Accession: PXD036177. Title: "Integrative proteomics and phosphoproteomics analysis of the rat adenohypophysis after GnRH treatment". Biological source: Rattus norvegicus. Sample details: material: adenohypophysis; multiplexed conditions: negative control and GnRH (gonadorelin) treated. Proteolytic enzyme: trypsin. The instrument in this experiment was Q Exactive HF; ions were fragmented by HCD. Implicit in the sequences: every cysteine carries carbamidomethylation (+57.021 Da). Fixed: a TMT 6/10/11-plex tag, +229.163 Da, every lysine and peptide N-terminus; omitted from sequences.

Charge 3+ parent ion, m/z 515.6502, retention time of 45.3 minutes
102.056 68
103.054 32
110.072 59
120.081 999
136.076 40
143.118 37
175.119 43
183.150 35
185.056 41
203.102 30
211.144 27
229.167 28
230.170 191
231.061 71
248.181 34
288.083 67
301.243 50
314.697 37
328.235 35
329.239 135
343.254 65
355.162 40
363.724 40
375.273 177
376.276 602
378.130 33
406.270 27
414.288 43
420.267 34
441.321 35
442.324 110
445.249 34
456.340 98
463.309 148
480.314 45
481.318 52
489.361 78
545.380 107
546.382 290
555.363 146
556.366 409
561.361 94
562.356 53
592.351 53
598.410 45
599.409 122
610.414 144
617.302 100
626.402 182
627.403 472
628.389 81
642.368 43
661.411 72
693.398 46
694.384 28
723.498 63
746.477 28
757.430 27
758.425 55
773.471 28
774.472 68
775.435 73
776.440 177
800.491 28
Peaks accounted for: y1 +K = 376.276, y2 +S = 463.309, y3 +E = 592.351, y4 +T = 693.398, b1 +L = 343.254, b2 +L = 456.340, b4 +PG = 610.414, b5 +L = 723.498, imm E = 102.056, cleaved tag = 230.170
Proposed sequence: LLPGLETESK, high
PTMs: only the fixed ones
Chemical formula: C64[13C]8H123N13[15N]2O21
Share of listed intensity explained: 22%
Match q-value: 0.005
Precursor neutral mass: 1543.929 Da
Order taken from the database: P3-G4